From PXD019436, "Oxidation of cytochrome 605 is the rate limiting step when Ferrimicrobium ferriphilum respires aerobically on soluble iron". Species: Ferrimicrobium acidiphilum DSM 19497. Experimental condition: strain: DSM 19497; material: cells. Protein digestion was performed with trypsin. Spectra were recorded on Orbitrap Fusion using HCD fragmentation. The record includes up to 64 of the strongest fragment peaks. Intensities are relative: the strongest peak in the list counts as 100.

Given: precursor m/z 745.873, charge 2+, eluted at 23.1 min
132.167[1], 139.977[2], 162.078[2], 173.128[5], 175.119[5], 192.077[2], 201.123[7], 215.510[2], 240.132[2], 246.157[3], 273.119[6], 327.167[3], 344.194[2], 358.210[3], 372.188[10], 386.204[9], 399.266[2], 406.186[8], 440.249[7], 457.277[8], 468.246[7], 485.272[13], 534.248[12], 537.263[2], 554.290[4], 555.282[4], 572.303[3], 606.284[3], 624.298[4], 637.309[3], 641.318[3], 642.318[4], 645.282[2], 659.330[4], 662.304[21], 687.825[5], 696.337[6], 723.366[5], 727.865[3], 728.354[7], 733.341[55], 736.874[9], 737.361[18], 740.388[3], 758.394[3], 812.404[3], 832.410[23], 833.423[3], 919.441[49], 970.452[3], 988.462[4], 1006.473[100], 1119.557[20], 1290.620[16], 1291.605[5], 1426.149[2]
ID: VTGNLSSVAQQC(+57.02)AR, confident
Mods: carbamidomethylation on C12
Molecular formula: C59H103N21O22S
Monoisotopic mass: 1489.7307 Da
Matched intensity: 85%
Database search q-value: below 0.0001
Source protein: Regulatory protein AsnC (asnC, A0A0D8FZ08)
Protein's organism: Ferrimicrobium acidiphilum
Precursor neutral mass: 1489.731 Da
Residues whose order the peaks leave open: G3-N4
Fragment annotation: 173.128 a2, 175.119 y1, 201.123 b2, 240.132 b3-18, 246.157 y2, 273.119 int(TGN), 344.194 a4, 372.188 b4, 386.204 int(TGNL), 406.186 y3, 457.277 a5, 468.246 b5-17, 485.272 b5, 534.248 y4, 554.290 b6-18, 555.282 b6-17, 572.303 b6, 645.282 y5-17, 659.330 b7, 662.304 y5, 687.825 y13-17(2+), 696.337 y13(2+), 733.341 y6, 736.874 p-18(2+), 737.361 p-17(2+), 740.388 b8-18, 832.410 y7, 919.441 y8, 988.462 y9-18, 1006.473 y9, 1119.557 y10, 1290.620 y12